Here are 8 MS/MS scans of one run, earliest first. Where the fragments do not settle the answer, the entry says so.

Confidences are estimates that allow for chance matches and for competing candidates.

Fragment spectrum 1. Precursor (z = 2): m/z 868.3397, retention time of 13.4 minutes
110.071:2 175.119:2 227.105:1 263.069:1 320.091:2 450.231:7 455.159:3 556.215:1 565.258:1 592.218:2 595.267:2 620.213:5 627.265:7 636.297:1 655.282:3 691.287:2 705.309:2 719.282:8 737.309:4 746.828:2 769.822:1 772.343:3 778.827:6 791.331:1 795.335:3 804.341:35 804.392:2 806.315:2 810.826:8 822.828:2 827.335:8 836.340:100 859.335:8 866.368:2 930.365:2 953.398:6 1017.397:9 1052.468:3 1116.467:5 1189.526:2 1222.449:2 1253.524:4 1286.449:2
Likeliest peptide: DM(+15.99)GYHVSM(+31.99)MADSTSR
How sure: 50%
Runners-up: DM(+15.99)GYHVSMM(+31.99)ADSTSR, 40%
Explained peaks for the first candidate:
- immonium H, 110.07
- y1, 175.12
- b2, 263.07
- b3, 320.09
- y4, 450.23
- b5-64, 556.22
- y5, 565.26
- a5, 592.22
- b5, 620.21
- y11^2+, 627.27
- y6, 636.30
- b6-64, 655.28
- a6, 691.29
- b6, 719.28
- y13^2+, 737.31
- y14-64^2+, 778.83
- b7, 806.32
- y14^2+, 810.83
- prec-64^2+, 836.34
- prec-18^2+, 859.34
- y8, 930.37
- y9, 1017.40
- y10, 1116.47
- b11-64, 1222.45
- y11, 1253.52
- b11, 1286.45

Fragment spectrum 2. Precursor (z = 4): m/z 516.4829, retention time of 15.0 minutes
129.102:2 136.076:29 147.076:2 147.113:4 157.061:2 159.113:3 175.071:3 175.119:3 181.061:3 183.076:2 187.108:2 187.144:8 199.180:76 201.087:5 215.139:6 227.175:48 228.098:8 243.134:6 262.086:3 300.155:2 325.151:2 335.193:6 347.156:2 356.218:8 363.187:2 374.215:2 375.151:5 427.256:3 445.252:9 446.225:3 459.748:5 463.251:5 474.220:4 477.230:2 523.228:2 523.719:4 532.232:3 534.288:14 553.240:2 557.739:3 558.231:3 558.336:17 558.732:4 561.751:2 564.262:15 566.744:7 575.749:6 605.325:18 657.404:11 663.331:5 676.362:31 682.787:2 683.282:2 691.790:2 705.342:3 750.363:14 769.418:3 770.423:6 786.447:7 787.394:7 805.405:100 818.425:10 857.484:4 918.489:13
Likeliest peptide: QDK(+57.02)HYGYNSYSVSNSEK
How sure: 60%
Runners-up: QDKH(+57.02)YGYNSYSVSNSEK, 15%; something unlisted, 25%
Explained peaks for the first candidate:
- y1-18, 129.10
- immonium Y, 136.08
- y1, 147.11
- y3, 363.19
- y4, 477.23
- b8-18^2+, 523.23
- b8-17^2+, 523.72
- b8^2+, 532.23
- y5, 564.26
- b9-18^2+, 566.74
- b9^2+, 575.75
- y6, 663.33
- b11-18^2+, 691.79
- y7, 750.36

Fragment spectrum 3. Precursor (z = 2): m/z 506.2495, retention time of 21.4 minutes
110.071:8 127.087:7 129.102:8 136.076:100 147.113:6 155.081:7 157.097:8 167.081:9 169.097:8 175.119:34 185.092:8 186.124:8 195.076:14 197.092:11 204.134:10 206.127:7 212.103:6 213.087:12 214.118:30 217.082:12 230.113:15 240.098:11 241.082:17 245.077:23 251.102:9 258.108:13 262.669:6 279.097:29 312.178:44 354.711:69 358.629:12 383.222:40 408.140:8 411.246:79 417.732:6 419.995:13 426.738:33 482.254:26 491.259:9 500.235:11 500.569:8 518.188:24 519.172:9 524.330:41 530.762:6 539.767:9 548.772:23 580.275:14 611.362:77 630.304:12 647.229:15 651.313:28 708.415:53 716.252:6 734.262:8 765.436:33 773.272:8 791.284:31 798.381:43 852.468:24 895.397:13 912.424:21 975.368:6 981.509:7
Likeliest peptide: VNFAM(+31.99)NVGK
How sure: 40%
Runners-up: something unlisted, 60%
Explained peaks:
- y1-18, 129.10
- y1, 147.11
- a2, 186.12
- b2-17, 197.09
- y2, 204.13
- b2, 214.12
- y5, 580.28
- y6, 651.31
- y7, 798.38
- y8-17, 895.40
- y8, 912.42

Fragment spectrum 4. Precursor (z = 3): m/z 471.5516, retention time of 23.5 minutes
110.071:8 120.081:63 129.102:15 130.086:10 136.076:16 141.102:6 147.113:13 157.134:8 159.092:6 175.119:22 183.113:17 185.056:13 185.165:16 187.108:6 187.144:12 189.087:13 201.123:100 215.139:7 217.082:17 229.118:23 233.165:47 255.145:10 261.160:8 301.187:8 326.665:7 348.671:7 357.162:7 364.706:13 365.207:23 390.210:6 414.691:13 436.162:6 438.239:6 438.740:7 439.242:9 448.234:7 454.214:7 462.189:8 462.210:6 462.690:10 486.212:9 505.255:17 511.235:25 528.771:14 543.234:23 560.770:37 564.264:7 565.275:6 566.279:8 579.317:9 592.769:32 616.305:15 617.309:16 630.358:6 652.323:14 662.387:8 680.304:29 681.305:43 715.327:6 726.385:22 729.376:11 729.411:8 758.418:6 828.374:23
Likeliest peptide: DIVNMLM(+31.99)HHDR
How sure: 40%
Runners-up: DIVNM(+31.99)LMHHDR, 30%; something unlisted, 30%
Explained peaks for the first candidate:
- immonium H, 110.07
- y1, 175.12
- a2, 201.12
- b2, 229.12
- y7^2+, 486.21
- y8^2+, 543.23
- y4, 564.26
- y9^2+, 592.77

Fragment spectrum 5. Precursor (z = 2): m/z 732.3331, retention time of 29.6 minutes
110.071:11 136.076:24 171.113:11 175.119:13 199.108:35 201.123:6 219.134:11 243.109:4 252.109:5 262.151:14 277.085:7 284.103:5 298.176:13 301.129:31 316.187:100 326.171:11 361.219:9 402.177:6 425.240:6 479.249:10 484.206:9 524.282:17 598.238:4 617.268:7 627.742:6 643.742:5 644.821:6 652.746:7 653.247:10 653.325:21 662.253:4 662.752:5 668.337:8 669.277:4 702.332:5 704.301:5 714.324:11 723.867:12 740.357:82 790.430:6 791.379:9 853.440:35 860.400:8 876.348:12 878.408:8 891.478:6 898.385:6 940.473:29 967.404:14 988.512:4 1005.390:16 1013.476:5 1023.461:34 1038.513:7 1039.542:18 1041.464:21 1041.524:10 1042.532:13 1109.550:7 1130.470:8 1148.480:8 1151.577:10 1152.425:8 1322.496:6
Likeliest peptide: not identified

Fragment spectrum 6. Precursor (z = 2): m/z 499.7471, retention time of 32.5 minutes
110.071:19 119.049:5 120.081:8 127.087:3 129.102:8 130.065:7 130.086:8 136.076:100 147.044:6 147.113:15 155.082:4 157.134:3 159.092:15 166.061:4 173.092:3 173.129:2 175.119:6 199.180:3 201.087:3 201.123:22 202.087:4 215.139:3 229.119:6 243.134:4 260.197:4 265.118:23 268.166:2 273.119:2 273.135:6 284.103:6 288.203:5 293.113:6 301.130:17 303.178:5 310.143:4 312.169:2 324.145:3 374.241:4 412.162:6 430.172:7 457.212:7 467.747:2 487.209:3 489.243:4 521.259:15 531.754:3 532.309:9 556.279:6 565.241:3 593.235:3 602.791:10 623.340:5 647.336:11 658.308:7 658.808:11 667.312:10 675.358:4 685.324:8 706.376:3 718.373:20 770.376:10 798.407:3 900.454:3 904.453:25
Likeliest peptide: EAIEVFM(+31.99)K
How sure: 40%
Runners-up: something unlisted, 60%
Explained peaks:
- immonium F, 120.08
- y1-18, 129.10
- y1-17, 130.09
- y1, 147.11
- a2, 173.09
- b2, 201.09
- y2-17, 293.11
- y2, 310.14
- y3, 457.21
- y4, 556.28
- y5-18, 667.31
- y5, 685.32
- y6, 798.41

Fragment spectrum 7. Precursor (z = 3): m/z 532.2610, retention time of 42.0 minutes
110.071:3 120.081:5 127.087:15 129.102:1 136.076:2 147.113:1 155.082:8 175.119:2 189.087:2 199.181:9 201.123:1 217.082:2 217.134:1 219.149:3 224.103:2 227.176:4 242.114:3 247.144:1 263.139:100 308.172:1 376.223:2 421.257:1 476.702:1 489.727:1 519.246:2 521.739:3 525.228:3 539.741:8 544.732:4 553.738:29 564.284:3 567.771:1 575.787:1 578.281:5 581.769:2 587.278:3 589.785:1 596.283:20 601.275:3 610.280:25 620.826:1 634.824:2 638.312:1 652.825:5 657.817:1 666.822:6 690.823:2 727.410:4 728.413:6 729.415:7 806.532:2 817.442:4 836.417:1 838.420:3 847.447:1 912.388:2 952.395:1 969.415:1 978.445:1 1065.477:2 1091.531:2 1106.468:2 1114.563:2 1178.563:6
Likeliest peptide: GPSSEAM(+15.99)HVGHLIPF
How sure: 90%
Runners-up: GPSSEAMH(+15.99)VGHLIPF, 5%
Modified residues: oxidation on M7
Calculated mass: 1593.7610 Da
Precursor error: +0.1 ppm
Explained intensity: 64%
Order taken from the database: G1-P2, S4-V9, P14-F15
Explained peaks for the first candidate:
- immonium H, 110.07
- immonium F, 120.08
- a2, 127.09
- b2, 155.08
- internal SE-28, 189.09
- internal LI-28, 199.18
- internal SE, 217.08
- b3-18, 224.10
- internal LI, 227.18
- b3, 242.11
- y2, 263.14
- internal GHL, 308.17
- y3, 376.22
- internal GHLI, 421.26
- b11-18^2+, 544.73
- b11^2+, 553.74
- b12-18^2+, 601.28
- b12^2+, 610.28
- b13-18^2+, 657.82
- b13^2+, 666.82
- b9, 912.39
- b10, 969.42
- b11, 1106.47

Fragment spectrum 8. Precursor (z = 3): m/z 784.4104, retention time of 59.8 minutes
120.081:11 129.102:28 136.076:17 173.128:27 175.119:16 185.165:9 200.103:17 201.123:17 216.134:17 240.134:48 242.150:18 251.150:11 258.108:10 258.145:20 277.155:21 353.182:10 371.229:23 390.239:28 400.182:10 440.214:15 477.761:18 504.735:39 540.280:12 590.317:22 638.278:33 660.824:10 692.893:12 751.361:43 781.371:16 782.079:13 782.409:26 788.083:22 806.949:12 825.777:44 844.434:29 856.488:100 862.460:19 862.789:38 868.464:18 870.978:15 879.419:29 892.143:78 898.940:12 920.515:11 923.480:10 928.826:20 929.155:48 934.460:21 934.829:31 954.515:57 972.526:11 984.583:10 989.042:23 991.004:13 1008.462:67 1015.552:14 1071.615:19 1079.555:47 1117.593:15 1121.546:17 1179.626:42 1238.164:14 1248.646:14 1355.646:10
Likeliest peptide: no confident match

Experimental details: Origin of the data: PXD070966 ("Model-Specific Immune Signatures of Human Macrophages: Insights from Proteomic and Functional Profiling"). Sample: Homo sapiens. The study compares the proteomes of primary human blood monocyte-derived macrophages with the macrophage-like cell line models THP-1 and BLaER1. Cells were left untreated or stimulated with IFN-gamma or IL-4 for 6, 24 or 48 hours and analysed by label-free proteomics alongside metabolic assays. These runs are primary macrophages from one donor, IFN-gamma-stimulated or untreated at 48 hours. Recorded for this sample: material: PBMC-derived macrophages; treatment: IFN-gamma; dose: 10 ng/mL; time: 48 h; medium: RPMI-1640 with 5% human serum and M-CSF. The protease here was trypsin. The peptide ions were fragmented by HCD; the mass spectrometer was Orbitrap Exploris 480.